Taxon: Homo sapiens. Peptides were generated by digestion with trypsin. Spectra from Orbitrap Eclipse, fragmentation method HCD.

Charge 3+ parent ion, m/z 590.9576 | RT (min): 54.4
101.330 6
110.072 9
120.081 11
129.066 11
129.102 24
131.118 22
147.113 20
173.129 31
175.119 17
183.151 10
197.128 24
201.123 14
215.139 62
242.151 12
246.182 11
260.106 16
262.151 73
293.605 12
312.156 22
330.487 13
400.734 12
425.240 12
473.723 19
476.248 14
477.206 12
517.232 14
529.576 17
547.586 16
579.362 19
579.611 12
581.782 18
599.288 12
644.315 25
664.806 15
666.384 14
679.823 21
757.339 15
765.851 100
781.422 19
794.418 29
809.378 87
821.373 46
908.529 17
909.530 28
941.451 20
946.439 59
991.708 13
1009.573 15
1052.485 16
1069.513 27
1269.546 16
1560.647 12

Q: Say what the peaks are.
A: y1 +K (147.113), y2 +V (246.182), y3++ +V (173.129), y5 +PH (579.362), y7 +DS (781.422), y8 +C[Carbamidomethyl] (941.451), y9 +Q (1069.513), y10++ +Q (599.288), y11++ +M (664.806), y1-H2O (129.102), y9-NH3 (1052.485), b3-H2O (312.156), b4-H2O (425.240), a2 (215.139), imm. H (110.072)

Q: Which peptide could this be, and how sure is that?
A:
* EISIMQQC[Carbamidomethyl]DSPHVVK | 99%